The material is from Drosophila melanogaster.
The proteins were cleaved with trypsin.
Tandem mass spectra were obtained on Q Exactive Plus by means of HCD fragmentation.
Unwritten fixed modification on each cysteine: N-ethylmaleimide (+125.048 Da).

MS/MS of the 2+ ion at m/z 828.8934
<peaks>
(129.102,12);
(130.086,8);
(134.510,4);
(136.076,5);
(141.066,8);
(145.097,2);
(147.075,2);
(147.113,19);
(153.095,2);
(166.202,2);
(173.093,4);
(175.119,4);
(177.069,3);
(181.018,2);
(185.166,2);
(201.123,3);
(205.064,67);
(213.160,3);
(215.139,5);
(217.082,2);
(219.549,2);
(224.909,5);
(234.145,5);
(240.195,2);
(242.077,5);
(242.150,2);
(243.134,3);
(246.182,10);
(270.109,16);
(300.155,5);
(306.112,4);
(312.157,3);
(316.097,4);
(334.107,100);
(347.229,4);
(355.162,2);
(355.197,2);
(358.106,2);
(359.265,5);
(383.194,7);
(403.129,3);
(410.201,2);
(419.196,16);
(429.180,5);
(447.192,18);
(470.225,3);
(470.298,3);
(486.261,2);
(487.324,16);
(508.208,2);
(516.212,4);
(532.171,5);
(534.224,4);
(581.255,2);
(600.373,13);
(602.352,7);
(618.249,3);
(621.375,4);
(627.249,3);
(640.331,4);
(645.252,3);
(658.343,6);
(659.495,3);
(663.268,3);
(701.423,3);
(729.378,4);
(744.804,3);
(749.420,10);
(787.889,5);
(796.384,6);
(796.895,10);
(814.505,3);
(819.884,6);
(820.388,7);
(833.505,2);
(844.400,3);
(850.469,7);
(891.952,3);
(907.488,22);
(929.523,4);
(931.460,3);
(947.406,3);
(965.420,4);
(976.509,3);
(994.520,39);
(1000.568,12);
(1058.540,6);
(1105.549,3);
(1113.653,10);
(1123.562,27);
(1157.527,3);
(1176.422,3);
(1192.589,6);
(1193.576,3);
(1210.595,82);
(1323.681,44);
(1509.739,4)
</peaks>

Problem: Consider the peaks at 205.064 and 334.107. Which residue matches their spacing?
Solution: A residue mass of 129.043, that of glutamate (E), matches the observed gap of 129.043.

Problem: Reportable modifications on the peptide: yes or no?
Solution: Affirmative: oxidation on M1.

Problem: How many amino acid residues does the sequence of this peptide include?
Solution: Number of residues: 15.

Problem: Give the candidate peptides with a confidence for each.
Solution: M(ox)GEISESGTFDQLVK - very strong, 99%

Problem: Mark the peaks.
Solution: y1-H2O at 129.102 | y1-NH3 at 130.086 | b2-CH4SO at 141.066 | y1 at 147.113 | a2 at 177.069 | int LV-CO at 185.166 | int IS at 201.123 | b2 at 205.064 | int LV at 213.160 | int EI-CO at 215.139 | int SE at 217.082 | int QL at 242.150 | int EI at 243.134 | y2 at 246.182 | b3-CH4SO at 270.109 | int GEI at 300.155 | a3 at 306.112 | b3-H2O at 316.097 | b3 at 334.107 | y3 at 359.265 | b4-CH4SO at 383.194 | a4 at 419.196 | b4-H2O at 429.180 | b4 at 447.192 | b5-CH4SO at 470.225 | y4-NH3 at 470.298 | y4 at 487.324 | b5-H2O at 516.212 | b5 at 534.224 | y5 at 602.352 | b6-H2O at 645.252 | b6 at 663.268 | y6 at 749.420 | precursor-CH4SO(2+) at 796.895 | precursor-H2O(2+) at 819.884 | precursor-H2O(2+) isotope at 820.388 | y7 at 850.469 | y8 at 907.488 | y9-H2O at 976.509 | y9 at 994.520 | y10-H2O at 1105.549 | y10 at 1123.562 | y11-H2O at 1192.589 | y11-NH3 at 1193.576 | y11 at 1210.595 | y12 at 1323.681 | y14 at 1509.739
Apparently also in the isolation window: TAEDKLADLTPGVLSK, charge 2, m/z 829.45; its peaks: b2 at 173.093 | y2 at 234.145 | y3 at 347.229 | y6 at 600.373 | b6 at 658.343 | y7 at 701.423 | b7 at 729.378 | y8 at 814.505 | b8 at 844.400 | y10 at 1000.568 | b10 at 1058.540 | y11 at 1113.653